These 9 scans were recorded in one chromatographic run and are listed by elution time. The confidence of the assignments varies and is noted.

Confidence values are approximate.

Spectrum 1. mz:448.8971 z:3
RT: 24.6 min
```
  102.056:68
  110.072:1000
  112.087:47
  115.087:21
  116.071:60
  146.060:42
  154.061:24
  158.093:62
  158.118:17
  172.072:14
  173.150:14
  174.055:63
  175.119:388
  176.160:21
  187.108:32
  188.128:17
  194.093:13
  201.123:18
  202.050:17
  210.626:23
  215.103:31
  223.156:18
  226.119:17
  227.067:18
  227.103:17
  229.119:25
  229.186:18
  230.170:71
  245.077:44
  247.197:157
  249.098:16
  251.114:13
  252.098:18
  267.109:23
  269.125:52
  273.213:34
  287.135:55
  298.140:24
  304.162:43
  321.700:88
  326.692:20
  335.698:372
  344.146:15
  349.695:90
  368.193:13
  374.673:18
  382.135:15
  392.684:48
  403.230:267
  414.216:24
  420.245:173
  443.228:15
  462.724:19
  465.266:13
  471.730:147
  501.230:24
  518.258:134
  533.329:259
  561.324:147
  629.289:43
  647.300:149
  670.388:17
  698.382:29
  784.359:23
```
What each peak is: 102.056 = Imm-E, 110.072 = Imm-H, 112.087 = Imm-R-NH3, 158.093 = y_1-NH3, 175.119 = y_1, 187.108 = int. DV-CO, 201.123 = int. VE-CO, 215.103 = int. DV, 227.067 = int. ED-H2O, 229.119 = int. VE, 230.170 = whole tag, 245.077 = int. ED, 249.098 = int. HE-H2O, 267.109 = int. HE, 287.135 = y_2-NH3, 304.162 = y_2, 344.146 = int. EDV, 349.695 = b_3^2, 382.135 = int. HED, 392.684 = y_6^2, 403.230 = y_3, 414.216 = b_4^2, 420.245 = a_1, 462.724 = b_5-H2O^2, 471.730 = b_5^2, 501.230 = y_4-NH3, 518.258 = y_4, 533.329 = a_2, 561.324 = b_2, 629.289 = y_5-H2O, 647.300 = y_5, 670.388 = a_3, 698.382 = b_3, 784.359 = y_6
Best hit: [TMT6plex]-W[Dioxidation]IHEDVER - 0.90
Molecular formula: C56[13C]4H90N15[15N]O19 | Error: +1.6 ppm

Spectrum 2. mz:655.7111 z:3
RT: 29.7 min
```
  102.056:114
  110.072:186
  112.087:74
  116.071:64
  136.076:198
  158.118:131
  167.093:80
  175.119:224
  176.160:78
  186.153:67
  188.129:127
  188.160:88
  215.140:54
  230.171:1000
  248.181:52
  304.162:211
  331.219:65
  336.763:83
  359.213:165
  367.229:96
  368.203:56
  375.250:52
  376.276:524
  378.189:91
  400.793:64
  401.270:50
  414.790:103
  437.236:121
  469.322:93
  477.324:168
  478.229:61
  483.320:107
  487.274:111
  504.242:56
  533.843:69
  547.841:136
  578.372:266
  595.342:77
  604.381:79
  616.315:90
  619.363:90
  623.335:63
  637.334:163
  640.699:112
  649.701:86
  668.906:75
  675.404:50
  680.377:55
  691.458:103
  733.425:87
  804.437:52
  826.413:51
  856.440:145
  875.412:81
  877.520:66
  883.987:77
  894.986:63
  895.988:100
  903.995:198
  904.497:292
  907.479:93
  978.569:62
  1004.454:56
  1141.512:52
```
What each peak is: 102.056 = Imm-E, 112.087 = Imm-R-NH3, 230.171 = whole tag, 331.219 = a_1, 359.213 = b_1, 376.276 = y_1, 437.236 = b_5^2, 477.324 = y_2, 487.274 = b_2, 578.372 = y_3, 616.315 = b_3, 637.334 = b_9^2, 649.701 = precursor-NH3^3, 691.458 = y_4, 856.440 = b_5-NH3, 877.520 = y_6, 978.569 = y_7
Best hit: [TMT6plex]-EQETRITGEITTK[TMT6plex] picked at isotope +1 - 0.99
Molecular formula: C78[13C]8H148N20[15N]2O29

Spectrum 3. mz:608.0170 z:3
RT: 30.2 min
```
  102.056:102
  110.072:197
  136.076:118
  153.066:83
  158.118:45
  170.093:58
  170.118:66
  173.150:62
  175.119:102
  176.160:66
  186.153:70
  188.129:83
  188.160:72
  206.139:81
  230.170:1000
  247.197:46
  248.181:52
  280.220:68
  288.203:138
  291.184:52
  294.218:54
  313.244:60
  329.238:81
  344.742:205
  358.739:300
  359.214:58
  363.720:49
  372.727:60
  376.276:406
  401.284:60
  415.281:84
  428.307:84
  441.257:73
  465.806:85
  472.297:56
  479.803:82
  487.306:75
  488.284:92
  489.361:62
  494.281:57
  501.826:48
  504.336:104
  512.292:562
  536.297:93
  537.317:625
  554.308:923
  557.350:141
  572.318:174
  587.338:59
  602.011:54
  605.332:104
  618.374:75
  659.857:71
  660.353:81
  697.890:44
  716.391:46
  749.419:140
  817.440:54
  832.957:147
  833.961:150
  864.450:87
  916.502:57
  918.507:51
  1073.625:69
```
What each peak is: 102.056 = Imm-E, 230.170 = whole tag, 294.218 = b_1^2, 358.739 = b_2^2, 376.276 = y_1, 415.281 = b_3^2, 479.803 = b_4^2, 487.306 = y_2-NH3, 504.336 = y_2, 537.317 = b_5^2, 602.011 = precursor-H2O^3, 618.374 = y_3, 659.857 = b_7^2, 660.353 = b_7^2 iso1, 749.419 = y_4, 864.450 = y_5, 1073.625 = b_5
Best hit: [TMT6plex]-K[TMT6plex]ELEDMNQK[TMT6plex] - 0.99
Molecular formula: C70[13C]12H139N16[15N]3O24S | Error: +0.9 ppm | Peptide ends: one end was not made by the enzyme

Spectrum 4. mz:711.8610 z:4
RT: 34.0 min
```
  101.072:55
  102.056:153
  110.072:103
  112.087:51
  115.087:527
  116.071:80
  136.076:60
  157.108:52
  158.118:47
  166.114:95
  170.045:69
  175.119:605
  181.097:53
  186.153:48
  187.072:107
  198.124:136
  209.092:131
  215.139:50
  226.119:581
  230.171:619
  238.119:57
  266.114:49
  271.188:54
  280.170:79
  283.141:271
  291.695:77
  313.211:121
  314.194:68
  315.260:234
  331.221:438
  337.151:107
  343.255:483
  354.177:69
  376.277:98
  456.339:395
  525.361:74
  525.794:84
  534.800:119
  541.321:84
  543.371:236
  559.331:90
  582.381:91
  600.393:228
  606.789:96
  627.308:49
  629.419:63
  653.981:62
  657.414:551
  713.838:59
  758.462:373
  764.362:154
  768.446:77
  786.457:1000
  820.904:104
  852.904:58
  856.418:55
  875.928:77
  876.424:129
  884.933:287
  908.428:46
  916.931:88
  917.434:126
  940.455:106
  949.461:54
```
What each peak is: 101.072 = Imm-Q, 102.056 = Imm-E, 110.072 = Imm-H, 112.087 = Imm-R-NH3, 157.108 = y_1-H2O, 166.114 = y_2^2, 175.119 = y_1, 187.072 = int. GE, 198.124 = int. PQ-CO, 215.139 = int. LT, 226.119 = int. PQ, 230.171 = whole tag, 280.170 = y_4^2, 283.141 = int. PQG, 313.211 = y_2-H2O, 314.194 = y_2-NH3, 315.260 = a_1, 331.221 = y_2, 343.255 = b_1, 354.177 = int. PQGA, 456.339 = b_2, 525.361 = b_3-H2O, 541.321 = y_4-H2O, 543.371 = b_3, 559.331 = y_4, 582.381 = b_4-H2O, 600.393 = b_4, 629.419 = a_5, 657.414 = b_5, 758.462 = a_6, 768.446 = b_6-H2O, 786.457 = b_6, 820.904 = y_14-CH4SO^2, 852.904 = y_14^2, 884.933 = y_16-CH4SO^2, 908.428 = y_16-NH3^2, 916.931 = y_16^2, 917.434 = y_16^2 iso1
Best hit: [TMT6plex]-IISGGEPQGALTSTM[Oxidation]THNEDLDRR picked at isotope +1 - 0.90 / [TMT6plex]-IISGGEPQGALTSTMTH[Oxidation]NEDLDRR picked at isotope +1 - 0.05
Too few site-determining ions to place the modification firmly.
Molecular formula: C114[13C]4H196N35[15N]O43S

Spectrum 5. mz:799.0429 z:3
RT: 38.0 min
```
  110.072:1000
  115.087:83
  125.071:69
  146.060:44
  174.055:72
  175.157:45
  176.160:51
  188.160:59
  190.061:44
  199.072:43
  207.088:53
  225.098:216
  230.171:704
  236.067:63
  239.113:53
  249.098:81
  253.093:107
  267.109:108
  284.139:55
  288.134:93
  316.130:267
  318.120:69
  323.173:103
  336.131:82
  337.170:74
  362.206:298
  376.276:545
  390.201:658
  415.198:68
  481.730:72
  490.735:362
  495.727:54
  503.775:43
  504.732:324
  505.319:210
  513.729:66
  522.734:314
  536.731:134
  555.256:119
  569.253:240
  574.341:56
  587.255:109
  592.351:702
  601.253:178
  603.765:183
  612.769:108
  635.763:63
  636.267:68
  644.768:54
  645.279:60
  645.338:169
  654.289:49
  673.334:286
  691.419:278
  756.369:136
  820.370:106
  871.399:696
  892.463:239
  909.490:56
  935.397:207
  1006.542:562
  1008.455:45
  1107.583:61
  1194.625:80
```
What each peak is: 110.072 = Imm-H, 225.098 = int. DH-CO, 230.171 = whole tag, 239.113 = int. HE-CO, 249.098 = int. HE-H2O, 253.093 = int. DH, 267.109 = int. HE, 284.139 = int. PW, 288.134 = int. PW[Dioxidation]-CO, 316.130 = int. PW[Dioxidation], 362.206 = a_1, 376.276 = y_1, 390.201 = b_1, 415.198 = int. PW[Dioxidation]V, 503.775 = y_6^2, 505.319 = y_2, 536.731 = b_6^2, 574.341 = y_3-H2O, 592.351 = y_3, 601.253 = b_7^2, 635.763 = b_8-H2O^2, 636.267 = b_8-H2O^2 iso1, 644.768 = b_8^2, 645.338 = a_3, 673.334 = b_3, 691.419 = y_4, 756.369 = b_4-CH4SO, 820.370 = b_4, 871.399 = b_5-CH4SO, 892.463 = y_5-NH3, 909.490 = y_5, 935.397 = b_5, 1006.542 = y_6, 1008.455 = b_6-CH4SO, 1107.583 = y_7, 1194.625 = y_8
Best hit: [TMT6plex]-C[Carbamidomethyl]PWM[Oxidation]DHESTPW[Dioxidation]VSEK[TMT6plex] - 0.90
Molecular formula: C99[13C]8H157N23[15N]2O33S2 | Error: +1.8 ppm

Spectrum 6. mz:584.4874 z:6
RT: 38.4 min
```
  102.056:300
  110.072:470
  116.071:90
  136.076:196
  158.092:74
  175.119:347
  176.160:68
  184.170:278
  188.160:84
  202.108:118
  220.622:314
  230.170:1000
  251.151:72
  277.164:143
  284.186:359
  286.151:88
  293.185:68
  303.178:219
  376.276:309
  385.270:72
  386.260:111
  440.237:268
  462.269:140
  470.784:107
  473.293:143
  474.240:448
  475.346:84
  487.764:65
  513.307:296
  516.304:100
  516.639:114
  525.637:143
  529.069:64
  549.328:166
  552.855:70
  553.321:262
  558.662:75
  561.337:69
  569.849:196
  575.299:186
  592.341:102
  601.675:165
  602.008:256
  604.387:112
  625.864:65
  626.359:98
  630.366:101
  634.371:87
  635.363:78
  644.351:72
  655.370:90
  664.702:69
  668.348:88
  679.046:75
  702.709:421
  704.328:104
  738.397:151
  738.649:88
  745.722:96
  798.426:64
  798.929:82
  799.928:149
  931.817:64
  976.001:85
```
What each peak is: 102.056 = Imm-E, 110.072 = Imm-H, 158.092 = y_1-NH3, 175.119 = y_1, 220.622 = y_3^2, 230.170 = whole tag, 251.151 = int. LH, 277.164 = y_4^2, 286.151 = y_2-NH3, 303.178 = y_2, 440.237 = y_3, 473.293 = int. K[TMT6plex]D, 474.240 = b_2, 513.307 = y_6^2, 525.637 = b_9^3, 553.321 = y_4, 558.662 = b_10^3, 561.337 = y_7-NH3^2, 569.849 = y_7^2, 601.675 = b_11^3, 602.008 = b_11^3 iso1, 634.371 = y_8^2, 635.363 = b_12^3, 668.348 = y_5, 702.709 = b_14^3, 704.328 = b_4, 745.722 = b_15^3, 799.928 = y_11^2
Best hit: [TMT6plex]-EDE[Methyl]SIRPFK[TMT6plex]VETSDEEIK[TMT6plex]DLHQR - 0.70 / [TMT6plex]-EDESIRPFK[TMT6plex]VE[Methyl]TSDEEIK[TMT6plex]DLHQR - 0.10
Too few site-determining ions to place the modification firmly.

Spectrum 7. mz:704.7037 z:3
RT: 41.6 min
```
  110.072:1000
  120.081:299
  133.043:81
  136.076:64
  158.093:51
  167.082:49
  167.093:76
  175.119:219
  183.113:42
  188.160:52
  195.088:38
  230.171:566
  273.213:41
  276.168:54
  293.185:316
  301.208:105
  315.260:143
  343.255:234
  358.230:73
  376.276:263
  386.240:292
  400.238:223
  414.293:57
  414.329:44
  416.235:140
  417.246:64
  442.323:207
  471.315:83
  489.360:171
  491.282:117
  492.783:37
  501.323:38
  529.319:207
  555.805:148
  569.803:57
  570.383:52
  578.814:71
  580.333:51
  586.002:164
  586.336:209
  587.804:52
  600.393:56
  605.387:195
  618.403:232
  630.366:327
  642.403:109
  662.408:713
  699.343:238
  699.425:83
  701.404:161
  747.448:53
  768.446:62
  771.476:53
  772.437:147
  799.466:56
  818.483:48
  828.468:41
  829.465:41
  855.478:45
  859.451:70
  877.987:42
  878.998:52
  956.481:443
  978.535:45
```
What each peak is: no ion series assigned
Best hit: not identified

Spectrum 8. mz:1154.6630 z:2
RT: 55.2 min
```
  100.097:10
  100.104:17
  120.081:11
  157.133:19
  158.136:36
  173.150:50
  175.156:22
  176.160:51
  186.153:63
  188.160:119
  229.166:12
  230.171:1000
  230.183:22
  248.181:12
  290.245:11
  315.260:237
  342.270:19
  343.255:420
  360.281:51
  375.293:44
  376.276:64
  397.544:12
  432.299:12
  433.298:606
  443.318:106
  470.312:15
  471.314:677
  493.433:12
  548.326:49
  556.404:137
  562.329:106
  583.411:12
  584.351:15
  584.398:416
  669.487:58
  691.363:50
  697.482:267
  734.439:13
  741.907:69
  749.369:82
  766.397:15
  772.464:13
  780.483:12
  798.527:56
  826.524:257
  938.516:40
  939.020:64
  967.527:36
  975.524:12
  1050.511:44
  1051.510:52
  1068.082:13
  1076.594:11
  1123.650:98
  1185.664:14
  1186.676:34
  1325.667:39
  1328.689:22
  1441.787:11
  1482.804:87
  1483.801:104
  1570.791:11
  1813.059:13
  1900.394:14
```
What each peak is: 120.081 = Imm-F, 230.171 = whole tag, 315.260 = a_1, 343.255 = b_1, 376.276 = y_1, 433.298 = y_2, 443.318 = a_2, 471.314 = b_2, 548.326 = y_3, 556.404 = a_3, 584.398 = b_3, 669.487 = a_4, 691.363 = int. DK[TMT6plex]W[Dioxidation], 697.482 = b_4, 741.907 = y_8^2, 749.369 = y_4-NH3, 766.397 = y_4, 798.527 = a_5, 826.524 = b_5, 938.516 = b_11^2, 939.020 = b_11^2 iso1, 1050.511 = int. PFDK[TMT6plex]W[Dioxidation]D, 1051.510 = int. PFDK[TMT6plex]W[Dioxidation]D iso1, 1123.650 = y_5, 1185.664 = b_8, 1482.804 = y_8, 1483.801 = y_8 iso1
Best hit: [TMT6plex]-LQLLEPFDK[TMT6plex]W[Dioxidation]DGK[TMT6plex] - 0.90
Molecular formula: C99[13C]12H173N20[15N]3O29 | Error: +1.4 ppm

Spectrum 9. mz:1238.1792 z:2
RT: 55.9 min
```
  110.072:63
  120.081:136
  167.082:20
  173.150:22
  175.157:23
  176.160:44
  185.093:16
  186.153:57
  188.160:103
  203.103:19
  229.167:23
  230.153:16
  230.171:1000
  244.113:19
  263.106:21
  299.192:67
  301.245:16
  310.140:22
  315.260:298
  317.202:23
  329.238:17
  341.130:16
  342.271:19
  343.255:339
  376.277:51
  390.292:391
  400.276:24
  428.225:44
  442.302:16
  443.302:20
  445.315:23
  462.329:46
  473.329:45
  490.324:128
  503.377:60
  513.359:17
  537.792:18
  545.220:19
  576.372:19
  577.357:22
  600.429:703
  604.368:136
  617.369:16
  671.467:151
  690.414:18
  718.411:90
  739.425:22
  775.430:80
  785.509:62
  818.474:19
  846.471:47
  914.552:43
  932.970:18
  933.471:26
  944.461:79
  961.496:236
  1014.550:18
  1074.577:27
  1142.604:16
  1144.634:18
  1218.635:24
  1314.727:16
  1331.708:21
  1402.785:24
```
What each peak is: no ion series assigned
Best hit: no peptide assigned

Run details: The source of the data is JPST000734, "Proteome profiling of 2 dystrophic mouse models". Biological source: Mus musculus. Sample details: strain: C57BL/6 background; material: tibialis anterior muscle; health: mixed: healthy and Duchenne muscular dystrophy models; time: 16 weeks of age; multiplexed genotypes: wild type, mdx, mdx52 (3 mice each); fraction: IEF fraction 63. Digestion protease: trypsin. Fragmentation: HCD; instrument: Q Exactive.